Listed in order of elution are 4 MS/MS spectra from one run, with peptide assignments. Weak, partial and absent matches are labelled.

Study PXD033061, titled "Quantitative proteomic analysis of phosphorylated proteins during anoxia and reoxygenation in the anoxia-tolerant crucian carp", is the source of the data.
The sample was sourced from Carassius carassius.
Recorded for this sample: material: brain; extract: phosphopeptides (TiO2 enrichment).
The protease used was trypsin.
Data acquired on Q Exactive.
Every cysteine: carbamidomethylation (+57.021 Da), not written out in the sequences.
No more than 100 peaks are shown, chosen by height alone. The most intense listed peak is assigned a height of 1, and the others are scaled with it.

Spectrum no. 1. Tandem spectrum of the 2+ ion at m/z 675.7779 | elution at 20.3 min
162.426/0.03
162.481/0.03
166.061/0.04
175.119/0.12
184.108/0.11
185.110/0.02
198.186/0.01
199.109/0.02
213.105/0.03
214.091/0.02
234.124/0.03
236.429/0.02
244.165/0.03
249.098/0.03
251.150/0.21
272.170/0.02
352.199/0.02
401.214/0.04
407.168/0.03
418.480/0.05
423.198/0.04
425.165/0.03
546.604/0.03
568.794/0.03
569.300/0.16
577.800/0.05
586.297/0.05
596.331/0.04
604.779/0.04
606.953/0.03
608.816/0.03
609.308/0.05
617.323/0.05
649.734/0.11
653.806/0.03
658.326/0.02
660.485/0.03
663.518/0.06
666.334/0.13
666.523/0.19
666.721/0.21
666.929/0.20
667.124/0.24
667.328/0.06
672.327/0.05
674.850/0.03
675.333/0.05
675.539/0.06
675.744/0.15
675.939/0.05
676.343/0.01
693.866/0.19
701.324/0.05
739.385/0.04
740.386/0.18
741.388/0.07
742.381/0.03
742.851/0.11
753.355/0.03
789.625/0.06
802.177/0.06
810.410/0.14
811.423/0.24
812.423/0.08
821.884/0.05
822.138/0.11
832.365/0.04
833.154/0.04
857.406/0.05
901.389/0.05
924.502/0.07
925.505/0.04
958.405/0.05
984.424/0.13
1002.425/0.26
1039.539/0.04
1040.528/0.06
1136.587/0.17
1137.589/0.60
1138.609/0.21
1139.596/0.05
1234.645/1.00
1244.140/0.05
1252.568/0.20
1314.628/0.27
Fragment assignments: 175.119 y(1), 251.150 b(2), 352.199 b(3), 401.214 y(3), 586.297 y(5), 701.324 y(6), 832.365 y(7), 901.389 y(8)-H3PO4, 1002.425 y(9)-H3PO4
Rank 1: LHTS[Phospho]MDGQPER
Confidence in the match: fairly confident
Monoisotopic mass: 1349.5435 Da
Precursor mass error: -1.7 ppm

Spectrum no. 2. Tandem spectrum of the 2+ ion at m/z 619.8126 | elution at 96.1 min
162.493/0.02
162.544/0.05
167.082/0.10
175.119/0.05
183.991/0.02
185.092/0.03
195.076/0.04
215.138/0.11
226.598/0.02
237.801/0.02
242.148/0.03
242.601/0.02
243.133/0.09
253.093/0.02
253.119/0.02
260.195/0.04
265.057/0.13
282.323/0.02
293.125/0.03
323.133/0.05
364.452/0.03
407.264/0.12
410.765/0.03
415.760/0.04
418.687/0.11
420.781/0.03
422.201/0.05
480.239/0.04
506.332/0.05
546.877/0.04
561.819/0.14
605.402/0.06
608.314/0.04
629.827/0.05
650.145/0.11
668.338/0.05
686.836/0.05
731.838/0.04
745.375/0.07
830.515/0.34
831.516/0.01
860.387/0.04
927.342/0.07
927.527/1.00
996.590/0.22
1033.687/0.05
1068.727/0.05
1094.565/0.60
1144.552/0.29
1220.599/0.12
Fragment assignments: 260.195 y(2), 407.264 y(3), 415.760 y(7)^2+, 506.332 y(4), 605.402 y(5), 830.515 y(7), 831.516 y(7) 13C, 996.590 y(9)-H3PO4, 1094.565 y(9)
Rank 1: GSPS[Phospho]PQVVFLK
Confidence in the match: confident
Monoisotopic mass: 1237.6108 Da
Precursor mass error: -0.1 ppm

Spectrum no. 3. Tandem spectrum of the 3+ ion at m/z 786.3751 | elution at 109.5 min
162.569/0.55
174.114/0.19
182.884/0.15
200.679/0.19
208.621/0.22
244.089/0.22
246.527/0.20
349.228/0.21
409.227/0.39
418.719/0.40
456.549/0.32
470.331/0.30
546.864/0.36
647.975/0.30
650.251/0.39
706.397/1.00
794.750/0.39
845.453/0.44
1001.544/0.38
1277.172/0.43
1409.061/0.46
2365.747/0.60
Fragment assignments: 208.621 b(4)-H2O^2+, 409.227 y(3), 706.397 y(6), 845.453 b(8)
Rank 1: [Gln->pyro-Glu]-QPPKSPQVLYS[Phospho]PVS[Phospho]PLSPHR
Confidence in the match: doubtful
Lower-ranked matches: [Gln->pyro-Glu]-QPPKSPQVLY[Phospho]SPVS[Phospho]PLSPHR [doubtful]; [Gln->pyro-Glu]-QPPKSPQVLY[Phospho]S[Phospho]PVSPLSPHR [doubtful]

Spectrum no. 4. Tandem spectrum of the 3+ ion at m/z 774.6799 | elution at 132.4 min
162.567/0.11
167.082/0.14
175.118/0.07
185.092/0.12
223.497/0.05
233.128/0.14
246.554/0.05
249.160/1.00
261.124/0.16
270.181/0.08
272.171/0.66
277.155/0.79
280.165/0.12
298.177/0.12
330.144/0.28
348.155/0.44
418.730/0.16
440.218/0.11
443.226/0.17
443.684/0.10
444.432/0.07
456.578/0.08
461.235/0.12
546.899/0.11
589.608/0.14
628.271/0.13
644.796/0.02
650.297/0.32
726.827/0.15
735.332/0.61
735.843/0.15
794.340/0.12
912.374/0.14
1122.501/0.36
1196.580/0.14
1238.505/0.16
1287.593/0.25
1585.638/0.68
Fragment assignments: 167.082 int PS-H2O, 175.118 y(1), 185.092 int PS, 233.128 int YP-CO, 249.160 a(2), 261.124 int YP, 272.171 y(2), 277.155 b(2), 280.165 int PSL-H2O, 298.177 int PSL, 330.144 int YPS-H2O, 348.155 int YPS, 440.218 b(3), 628.271 y(16)^3+, 1238.505 y(10), 1585.638 y(13)
Rank 1: YIYPSLPYSPITS[Phospho]PHSS[Phospho]PR
Confidence in the match: tentative
Lower-ranked matches: YIYPSLPYSPITS[Phospho]PHS[Phospho]SPR [doubtful]; YIYPSLPYSPIT[Phospho]SPHSS[Phospho]PR [doubtful]